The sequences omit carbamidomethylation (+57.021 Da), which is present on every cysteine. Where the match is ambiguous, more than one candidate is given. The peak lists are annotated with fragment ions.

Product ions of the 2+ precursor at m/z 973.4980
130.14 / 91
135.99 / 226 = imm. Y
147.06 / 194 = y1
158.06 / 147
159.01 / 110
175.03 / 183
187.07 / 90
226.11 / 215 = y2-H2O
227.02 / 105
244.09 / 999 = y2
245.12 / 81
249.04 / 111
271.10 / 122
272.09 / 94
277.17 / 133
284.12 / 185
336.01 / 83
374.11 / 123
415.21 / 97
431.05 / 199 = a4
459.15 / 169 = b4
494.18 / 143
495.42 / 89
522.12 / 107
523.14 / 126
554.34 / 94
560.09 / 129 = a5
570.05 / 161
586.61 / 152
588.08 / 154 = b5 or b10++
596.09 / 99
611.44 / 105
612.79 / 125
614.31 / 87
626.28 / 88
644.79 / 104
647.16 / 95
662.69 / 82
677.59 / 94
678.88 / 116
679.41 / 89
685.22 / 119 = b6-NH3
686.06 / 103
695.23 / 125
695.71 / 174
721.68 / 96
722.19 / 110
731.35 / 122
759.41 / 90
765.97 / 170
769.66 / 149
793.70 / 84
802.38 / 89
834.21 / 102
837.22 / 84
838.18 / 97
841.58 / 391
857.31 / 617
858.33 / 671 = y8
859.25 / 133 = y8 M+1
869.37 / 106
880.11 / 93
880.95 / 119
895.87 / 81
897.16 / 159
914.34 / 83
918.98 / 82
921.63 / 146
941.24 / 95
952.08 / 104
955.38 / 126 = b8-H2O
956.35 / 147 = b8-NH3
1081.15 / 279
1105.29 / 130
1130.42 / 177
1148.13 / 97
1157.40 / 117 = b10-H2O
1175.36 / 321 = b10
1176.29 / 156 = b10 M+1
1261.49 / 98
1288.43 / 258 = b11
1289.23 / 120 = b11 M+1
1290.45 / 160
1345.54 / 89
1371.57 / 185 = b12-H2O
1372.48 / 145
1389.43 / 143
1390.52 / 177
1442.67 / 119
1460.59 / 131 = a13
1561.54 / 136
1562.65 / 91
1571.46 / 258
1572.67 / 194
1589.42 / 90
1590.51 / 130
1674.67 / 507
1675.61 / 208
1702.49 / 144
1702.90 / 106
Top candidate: [Gln->pyro-Glu]-QALYENDRDSITVTIPK (near certain, 99%)
Mods: cyclisation to pyroglutamate on the N-terminus
Share of listed intensity explained: 31%
Cleavages seen: 6 of 16
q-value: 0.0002
Source protein: Glucose-6-phosphate isomerase (pgi, Q10XI2)
Residues whose order the peaks leave open: Q1-Y4, E5-D9, T12-I15

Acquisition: The sample was sourced from Trichodesmium erythraeum IMS101. The enzyme used for digestion was trypsin. Acquired on Orbitrap Fusion. Fragment m/z values are accurate only to about 0.5.